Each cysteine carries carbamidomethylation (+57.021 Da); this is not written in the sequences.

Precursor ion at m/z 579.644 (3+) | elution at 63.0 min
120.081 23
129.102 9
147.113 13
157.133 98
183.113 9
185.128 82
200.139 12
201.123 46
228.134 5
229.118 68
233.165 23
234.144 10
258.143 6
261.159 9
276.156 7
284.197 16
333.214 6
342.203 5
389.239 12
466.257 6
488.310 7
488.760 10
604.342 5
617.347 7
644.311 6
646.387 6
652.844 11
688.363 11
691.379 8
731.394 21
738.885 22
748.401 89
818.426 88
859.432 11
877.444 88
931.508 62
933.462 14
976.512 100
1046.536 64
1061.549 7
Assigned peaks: immonium F (120.081); a2 (233.165); b2 (261.159); y6 (646.387); y13^2 (652.844); y14^2 (688.363); y15^2 (738.885); y10 (1061.549)
Best match: FLTAGSVDDGKSTLIGR
How sure: good
Formula: C75H125N21O26
Explained intensity: 10%
Cleavages seen: 5 of 16
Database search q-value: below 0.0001
Residues the ladder does not order: F1-L2, G5-V7, D8-K11, S12-R17

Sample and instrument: Enzyme used for proteolysis: trypsin. Fragmentation by HCD; spectra measured on Orbitrap Exploris 480.